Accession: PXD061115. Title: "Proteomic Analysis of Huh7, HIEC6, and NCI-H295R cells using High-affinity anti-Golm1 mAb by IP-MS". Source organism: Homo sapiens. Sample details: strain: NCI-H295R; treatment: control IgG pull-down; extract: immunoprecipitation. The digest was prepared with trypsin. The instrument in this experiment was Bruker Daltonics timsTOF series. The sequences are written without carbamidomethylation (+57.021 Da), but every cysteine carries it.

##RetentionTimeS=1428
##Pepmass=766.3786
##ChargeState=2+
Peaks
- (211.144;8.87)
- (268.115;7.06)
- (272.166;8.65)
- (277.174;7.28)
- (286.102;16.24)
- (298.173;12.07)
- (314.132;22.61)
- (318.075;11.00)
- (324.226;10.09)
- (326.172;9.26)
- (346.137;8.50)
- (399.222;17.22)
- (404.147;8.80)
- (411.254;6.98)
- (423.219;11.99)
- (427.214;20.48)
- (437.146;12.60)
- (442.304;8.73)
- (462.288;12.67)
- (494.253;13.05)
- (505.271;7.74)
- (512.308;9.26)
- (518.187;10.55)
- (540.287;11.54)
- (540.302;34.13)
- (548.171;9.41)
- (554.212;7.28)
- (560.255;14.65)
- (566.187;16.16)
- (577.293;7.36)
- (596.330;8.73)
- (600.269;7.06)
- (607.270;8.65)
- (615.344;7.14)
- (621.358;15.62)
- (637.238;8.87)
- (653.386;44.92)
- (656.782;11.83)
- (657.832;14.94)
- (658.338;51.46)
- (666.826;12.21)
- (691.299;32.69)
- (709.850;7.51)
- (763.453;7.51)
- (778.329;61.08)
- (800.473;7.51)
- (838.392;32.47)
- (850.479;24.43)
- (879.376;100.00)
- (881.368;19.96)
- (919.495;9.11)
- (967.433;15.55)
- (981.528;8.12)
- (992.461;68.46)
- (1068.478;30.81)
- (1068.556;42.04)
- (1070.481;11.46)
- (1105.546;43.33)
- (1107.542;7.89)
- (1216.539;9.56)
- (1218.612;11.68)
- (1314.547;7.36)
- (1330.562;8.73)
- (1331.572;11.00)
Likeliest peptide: TDPILLTSMCQPR
How sure: firm
Precursor mass error: -7.0 ppm
Share of listed intensity explained: 50%
Bond coverage: 9 of 12
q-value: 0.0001
From protein: F-box only protein 40 (FBXO40, Q9UH90)
Species: Homo sapiens
Fragment ions:
internal PI	211.144
y_2	272.166
b_3	314.132
internal PIL	324.226
internal DPI	326.172
a_4	399.222
b_4	427.214
a_5	512.308
b_5	540.302
y_4	560.255
b_6	653.386
y_11²⁺	658.338
y_5	691.299
y_6	778.329
y_7	879.376
y_8	992.461
y_9	1105.546
y_10	1218.612